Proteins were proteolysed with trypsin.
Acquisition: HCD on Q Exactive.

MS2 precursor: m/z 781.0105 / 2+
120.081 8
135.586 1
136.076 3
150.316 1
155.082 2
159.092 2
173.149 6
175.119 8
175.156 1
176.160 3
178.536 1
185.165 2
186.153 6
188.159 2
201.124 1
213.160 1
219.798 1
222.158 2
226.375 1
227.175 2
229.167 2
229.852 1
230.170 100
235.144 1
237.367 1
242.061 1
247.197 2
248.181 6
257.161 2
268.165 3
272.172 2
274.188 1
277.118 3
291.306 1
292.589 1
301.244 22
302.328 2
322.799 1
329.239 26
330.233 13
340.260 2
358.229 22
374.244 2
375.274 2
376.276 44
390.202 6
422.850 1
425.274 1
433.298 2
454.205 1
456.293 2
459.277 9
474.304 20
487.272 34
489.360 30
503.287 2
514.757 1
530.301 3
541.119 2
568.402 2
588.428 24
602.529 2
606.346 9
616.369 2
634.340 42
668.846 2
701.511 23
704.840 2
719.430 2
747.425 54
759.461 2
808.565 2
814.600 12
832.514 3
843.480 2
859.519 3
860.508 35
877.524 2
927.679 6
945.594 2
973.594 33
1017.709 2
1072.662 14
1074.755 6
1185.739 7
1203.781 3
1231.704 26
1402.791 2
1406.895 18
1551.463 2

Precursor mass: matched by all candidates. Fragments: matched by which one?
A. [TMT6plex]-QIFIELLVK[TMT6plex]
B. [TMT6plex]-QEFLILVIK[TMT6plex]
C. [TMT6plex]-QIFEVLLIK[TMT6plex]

[TMT6plex]-QEFLILVIK[TMT6plex] (B). The counts of b and y ions that match are 8 for A, 16 for B and 8 for C.

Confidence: 99%
Interpreted peaks: 120.081 immonium F, 185.165 internal LV-CO, 213.160 internal LV, 227.175 internal LI, 230.170 cleaved tag, 277.118 internal EF, 330.233 a1+, 340.260 internal LIL, 358.229 b1+, 374.244 internal FLI, 376.276 y1+, 390.202 internal EFL, 459.277 a2+, 487.272 b2+, 489.360 y2+, 503.287 internal EFLI, 588.428 y3+, 606.346 a3+, 634.340 b3+, 701.511 y4+, 719.430 a4+, 747.425 b4+, 814.600 y5+, 832.514 a5+, 843.480 b5-NH3+, 860.508 b5+, 927.679 y6+, 945.594 a6+, 973.594 b6+, 1072.662 b7+, 1074.755 y7+, 1185.739 b8+, 1203.781 y8+